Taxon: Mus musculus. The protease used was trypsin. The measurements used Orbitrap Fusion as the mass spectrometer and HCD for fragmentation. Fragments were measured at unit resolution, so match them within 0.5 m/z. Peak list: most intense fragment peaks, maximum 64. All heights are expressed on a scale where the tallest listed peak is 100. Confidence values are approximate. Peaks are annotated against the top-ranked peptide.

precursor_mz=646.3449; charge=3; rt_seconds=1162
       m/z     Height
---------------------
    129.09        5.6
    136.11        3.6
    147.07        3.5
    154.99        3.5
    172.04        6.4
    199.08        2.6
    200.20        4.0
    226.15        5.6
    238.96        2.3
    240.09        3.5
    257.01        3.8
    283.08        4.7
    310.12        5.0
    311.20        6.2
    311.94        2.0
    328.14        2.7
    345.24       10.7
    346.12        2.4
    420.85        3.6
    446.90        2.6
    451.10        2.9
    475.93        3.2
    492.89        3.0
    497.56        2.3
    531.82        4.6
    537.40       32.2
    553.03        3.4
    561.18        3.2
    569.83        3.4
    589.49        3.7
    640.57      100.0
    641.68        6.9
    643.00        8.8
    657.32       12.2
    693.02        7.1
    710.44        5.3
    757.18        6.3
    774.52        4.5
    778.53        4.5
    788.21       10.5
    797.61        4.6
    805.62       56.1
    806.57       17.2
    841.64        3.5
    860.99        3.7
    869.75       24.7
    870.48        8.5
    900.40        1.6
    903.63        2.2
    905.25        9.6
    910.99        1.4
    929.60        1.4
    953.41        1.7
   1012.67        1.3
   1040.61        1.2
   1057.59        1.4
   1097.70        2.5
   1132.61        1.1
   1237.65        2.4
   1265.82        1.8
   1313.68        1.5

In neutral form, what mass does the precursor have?
1936.013 Da, obtained as 3 × (m/z − 1.00728).

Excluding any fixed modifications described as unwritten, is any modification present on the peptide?
No reportable modification.

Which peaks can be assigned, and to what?
m/z 147.07: y1
m/z 172.04: a2
m/z 200.20: b2
m/z 240.09: b3-NH3
m/z 310.12: b4-H2O
m/z 311.20: b4-NH3
m/z 345.24: y3
m/z 537.40: y16+++
m/z 640.57: p-H2O+++
m/z 657.32: y7
m/z 693.02: y14++
m/z 757.18: y15++
m/z 788.21: b17-H2O++
m/z 805.62: y16++
m/z 869.75: y18++
m/z 905.25: y19++
m/z 1313.68: y13

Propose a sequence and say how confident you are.
QAGAPQATRQASISGPAPTK
Match confidence: 99%
Alternatives: none

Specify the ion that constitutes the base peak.
You are looking at p-H2O+++ at m/z 640.57, which corresponds to the whole peptide after loss of water.